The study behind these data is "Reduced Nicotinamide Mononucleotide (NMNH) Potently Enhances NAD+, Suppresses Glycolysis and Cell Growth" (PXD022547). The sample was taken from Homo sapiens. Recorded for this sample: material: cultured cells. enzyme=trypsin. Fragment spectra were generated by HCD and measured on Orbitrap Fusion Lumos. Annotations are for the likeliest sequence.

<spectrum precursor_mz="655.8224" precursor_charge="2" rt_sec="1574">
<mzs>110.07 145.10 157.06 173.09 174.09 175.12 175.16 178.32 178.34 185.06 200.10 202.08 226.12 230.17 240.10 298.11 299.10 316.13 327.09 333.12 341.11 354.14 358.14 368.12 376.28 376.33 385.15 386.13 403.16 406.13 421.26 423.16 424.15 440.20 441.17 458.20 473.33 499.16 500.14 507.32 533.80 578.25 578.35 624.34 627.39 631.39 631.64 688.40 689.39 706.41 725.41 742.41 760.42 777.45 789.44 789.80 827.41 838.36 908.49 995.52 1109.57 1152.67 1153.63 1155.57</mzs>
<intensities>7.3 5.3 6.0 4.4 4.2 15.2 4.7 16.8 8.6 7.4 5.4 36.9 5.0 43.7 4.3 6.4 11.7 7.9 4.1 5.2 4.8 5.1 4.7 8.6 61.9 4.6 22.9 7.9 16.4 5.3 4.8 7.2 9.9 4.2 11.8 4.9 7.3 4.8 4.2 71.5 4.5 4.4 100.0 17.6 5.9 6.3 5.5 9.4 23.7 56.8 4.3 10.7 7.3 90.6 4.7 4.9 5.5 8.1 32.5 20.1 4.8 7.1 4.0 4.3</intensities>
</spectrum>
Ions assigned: a2 174.09, b2-NH3 185.06, int AQ 200.10, b2 202.08, intact tag 230.17, b3-H2O 298.11, b3-NH3 299.10, b3 316.13, int NSM 333.12, y1 376.28, b4-H2O 385.15, b4-NH3 386.13, b4 403.16, y2 507.32, y3 578.35, y4-H2O 688.40, y4-NH3 689.39, y4 706.41, y5-NH3 760.42, y5 777.45, y6 908.49, y7 995.52, y8 1109.57
Suggested sequence: SNNSMAQAMK(+229.16)
Confidence: very high, 99%
Modifications: a TMT 6/10/11-plex tag on K10
Monoisotopic mass: 1309.6321 Da
Explained intensity: 71%
From protein: Charged multivesicular body protein 2a (CHMP2A, O43633)
Position in protein: 95-104
Organism: Homo sapiens
Measured neutral mass: 1309.630 Da
Residues the ladder does not order: S1-N2